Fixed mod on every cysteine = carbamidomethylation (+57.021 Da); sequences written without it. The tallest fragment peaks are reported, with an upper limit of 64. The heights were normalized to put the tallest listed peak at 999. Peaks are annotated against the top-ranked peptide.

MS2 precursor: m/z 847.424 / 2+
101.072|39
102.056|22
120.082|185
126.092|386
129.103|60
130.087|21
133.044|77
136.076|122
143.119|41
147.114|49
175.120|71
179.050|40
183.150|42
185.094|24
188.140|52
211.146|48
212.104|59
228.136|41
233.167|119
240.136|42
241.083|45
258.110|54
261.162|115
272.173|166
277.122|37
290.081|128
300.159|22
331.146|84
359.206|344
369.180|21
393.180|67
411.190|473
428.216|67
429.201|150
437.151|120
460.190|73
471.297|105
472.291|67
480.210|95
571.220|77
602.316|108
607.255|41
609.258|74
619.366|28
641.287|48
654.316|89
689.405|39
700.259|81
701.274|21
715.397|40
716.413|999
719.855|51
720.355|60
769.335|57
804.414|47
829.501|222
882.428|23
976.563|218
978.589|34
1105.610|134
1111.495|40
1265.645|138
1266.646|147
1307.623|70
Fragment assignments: {"imm(E)": 102.056, "imm(F)": 120.082, "imm(C(cam))": 133.044, "y(1)+": 175.120, "int LP-CO": 183.150, "int SP": 185.094, "int LP": 211.146, "int FL-CO": 233.167, "int FL": 261.162, "y(2)+": 272.173, "int EF": 277.122, "int CE": 290.081, "y(3)+": 359.206, "b(3)-H2O+": 411.190, "b(3)+": 429.201, "int CEF": 437.151, "int LPFL": 471.297, "y(4)+": 472.291, "b(4)-H2O+": 571.220, "y(5)+": 619.366, "b(5)-H2O+": 700.259, "y(6)+": 716.413, "y(7)+": 829.501, "y(8)+": 976.563, "y(9)+": 1105.610, "y(10)+": 1265.645, "y(10)+ M+1": 1266.646}
Match: (ac)-EEKCEFLPFLSPR (prob. 0.85); or EEK(ac)CEFLPFLSPR (prob. 0.10)
The fragments leave the site open.
Mods: acetylation on the N-terminus
Monoisotopic mass: 1692.8181 Da
Backbone bonds with an ion: 10 of 12
Protein: Dihydropyrimidine dehydrogenase [NADP(+)] (DPYD, Q12882)
Species: Homo sapiens
Order not shown by the fragments: E1-K3

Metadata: The specimen is from Homo sapiens. Recorded for this sample: method: Q Exactive, LC-MS/MS. Cleaved with trypsin. Fragmentation type: HCD.